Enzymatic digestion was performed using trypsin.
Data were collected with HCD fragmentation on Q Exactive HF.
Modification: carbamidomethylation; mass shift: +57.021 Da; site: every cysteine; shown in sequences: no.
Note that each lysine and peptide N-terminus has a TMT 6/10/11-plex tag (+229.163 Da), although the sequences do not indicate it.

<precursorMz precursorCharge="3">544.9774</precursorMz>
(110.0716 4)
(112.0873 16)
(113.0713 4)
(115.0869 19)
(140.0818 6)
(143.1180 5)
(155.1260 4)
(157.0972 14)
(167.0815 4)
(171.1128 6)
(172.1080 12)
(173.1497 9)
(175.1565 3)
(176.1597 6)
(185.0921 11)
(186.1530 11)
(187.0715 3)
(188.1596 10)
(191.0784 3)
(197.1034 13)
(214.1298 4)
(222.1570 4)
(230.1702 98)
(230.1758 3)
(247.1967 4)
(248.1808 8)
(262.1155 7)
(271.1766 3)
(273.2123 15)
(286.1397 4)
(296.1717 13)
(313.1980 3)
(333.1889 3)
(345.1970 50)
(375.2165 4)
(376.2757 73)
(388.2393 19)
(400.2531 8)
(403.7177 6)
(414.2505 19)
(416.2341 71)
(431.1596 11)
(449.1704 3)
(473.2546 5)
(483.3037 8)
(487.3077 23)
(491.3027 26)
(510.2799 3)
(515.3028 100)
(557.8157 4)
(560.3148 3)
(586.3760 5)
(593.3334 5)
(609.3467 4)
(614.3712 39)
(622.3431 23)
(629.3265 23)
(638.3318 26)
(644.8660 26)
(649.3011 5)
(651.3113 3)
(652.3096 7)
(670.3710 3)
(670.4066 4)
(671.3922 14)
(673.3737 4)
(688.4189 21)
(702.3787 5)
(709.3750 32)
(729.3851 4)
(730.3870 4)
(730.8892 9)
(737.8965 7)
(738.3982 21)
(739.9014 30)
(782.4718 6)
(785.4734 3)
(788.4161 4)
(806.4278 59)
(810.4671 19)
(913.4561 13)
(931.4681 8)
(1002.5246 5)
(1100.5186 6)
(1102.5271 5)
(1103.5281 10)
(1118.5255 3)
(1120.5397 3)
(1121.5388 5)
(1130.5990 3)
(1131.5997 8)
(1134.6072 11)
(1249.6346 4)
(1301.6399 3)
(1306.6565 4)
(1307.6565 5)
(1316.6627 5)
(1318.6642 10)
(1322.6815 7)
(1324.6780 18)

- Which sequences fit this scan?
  {"DAVVGRPSMDK": 0.99}

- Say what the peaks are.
  376.2757 -> y1, 491.3027 -> y2, 622.3431 -> y3, 709.3750 -> y4, 806.4278 -> y5, 403.7177 -> y5 2+, 510.2799 -> y7 2+, 609.3467 -> y9 2+, 644.8660 -> y10 2+, 345.1970 -> b1, 416.2341 -> b2, 515.3028 -> b3, 614.3712 -> b4, 671.3922 -> b5, 414.2505 -> b6 2+, 629.3265 -> b10 2+, 788.4161 -> y5-H2O, 473.2546 -> y6-NH3 2+, 1002.5246 -> y7-NH3, 810.4671 -> b6-NH3, 388.2393 -> a2, 487.3077 -> a3, 586.3760 -> a4, 143.1180 -> internal-AV-CO, 157.0972 -> internal-VG, 167.0815 -> internal-PS-H2O, 171.1128 -> internal-AV, 185.0921 -> internal-PS, 214.1298 -> internal-GR, 313.1980 -> internal-VGR, 431.1596 -> internal-PSMD, 112.0873 -> Imm-R-NH3, 230.1702 -> tag ion

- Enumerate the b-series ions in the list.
  b1, b2, b3, b4, b5, b6 and b10.